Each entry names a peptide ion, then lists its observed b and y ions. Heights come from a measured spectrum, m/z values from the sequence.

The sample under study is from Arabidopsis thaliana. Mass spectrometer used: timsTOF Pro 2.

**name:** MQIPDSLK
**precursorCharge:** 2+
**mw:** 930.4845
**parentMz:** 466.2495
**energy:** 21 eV
# m/z,intensidad,asignación
260.106,485,b2
347.229,525,y3
373.190,451,b3
462.256,514,y4
559.309,999,y5
672.393,660,y6
800.451,672,y7
$$$$

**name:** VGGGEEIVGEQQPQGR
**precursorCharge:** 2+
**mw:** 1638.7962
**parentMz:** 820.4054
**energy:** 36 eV
# m/z,intensidad,asignación
529.225,520,b6
642.309,999,b7
741.378,894,b8
842.411,203,y7
899.433,885,y8
998.501,479,y9
1111.585,682,y10
1183.559,690,b12
1240.628,219,y11
$$$$

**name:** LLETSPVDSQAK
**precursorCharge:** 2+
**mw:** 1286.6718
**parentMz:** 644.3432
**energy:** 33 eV
# m/z,intensidad,asignación
227.175,690,b2
356.218,439,b3
433.241,604,y4
548.267,798,y5
647.336,733,y6
744.389,999,y7
831.421,137,y8
932.468,805,y9
1061.511,388,y10
1174.595,165,y11
$$$$

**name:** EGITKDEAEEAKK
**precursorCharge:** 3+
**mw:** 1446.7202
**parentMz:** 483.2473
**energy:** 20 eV
# m/z,intensidad,asignación
275.208,443,y2
338.187,872,y6++
346.245,598,y3
460.222,809,y8++
475.287,697,y4
524.269,577,y9++
574.793,879,y10++
587.267,331,b11++
604.330,668,y5
631.335,999,y11++
651.315,915,b12++
659.846,661,y12++
675.367,676,y6
773.368,668,b7
919.437,584,y8
$$$$

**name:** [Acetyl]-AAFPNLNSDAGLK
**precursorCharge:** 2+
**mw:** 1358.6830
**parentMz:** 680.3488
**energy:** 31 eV
# m/z,intensidad,asignación
260.197,456,y2
332.160,536,b3
388.255,999,y4
503.282,616,y5
590.314,288,y6
656.340,655,b6
704.357,591,y7
817.441,687,y8
931.484,464,y9
1028.537,823,y10
1246.643,368,y12
$$$$

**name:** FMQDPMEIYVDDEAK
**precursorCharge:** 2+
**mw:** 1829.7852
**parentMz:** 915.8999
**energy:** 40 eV
# m/z,intensidad,asignación
279.116,848,b2
347.193,917,y3
407.175,479,b3
522.202,650,b4
577.246,773,y5
676.315,534,y6
839.378,274,y7
879.338,999,b7
952.462,342,y8
992.422,848,b8
1081.505,144,y9
1155.485,349,b9
1309.598,650,y11
$$$$

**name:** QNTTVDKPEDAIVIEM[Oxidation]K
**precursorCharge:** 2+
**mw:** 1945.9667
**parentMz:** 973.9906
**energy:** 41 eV
# m/z,intensidad,asignación
294.148,860,y2
344.156,398,b3
423.191,666,y3
536.275,999,y4
659.299,259,b6
934.491,583,y8
1128.517,768,b10
1160.587,361,y10
1502.777,712,y13
$$$$

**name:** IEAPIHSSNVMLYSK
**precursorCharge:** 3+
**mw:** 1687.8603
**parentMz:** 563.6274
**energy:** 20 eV
# m/z,intensidad,asignación
243.134,294,b2
314.171,347,b3
397.208,347,y3
510.292,312,y4
583.287,589,y10++
688.356,502,y12++
723.874,999,y13++
748.399,629,b7
788.395,624,y14++
941.476,427,y8
1028.508,445,y9
1165.567,231,y10
$$$$

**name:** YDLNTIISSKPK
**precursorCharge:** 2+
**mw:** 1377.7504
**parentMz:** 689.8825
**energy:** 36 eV
# m/z,intensidad,asignación
244.166,899,y2
392.182,999,b3
506.225,486,b4
546.325,374,y5
607.272,357,b5
659.409,603,y6
772.493,586,y7
873.540,324,y8
1100.667,296,y10
1215.694,312,y11
$$$$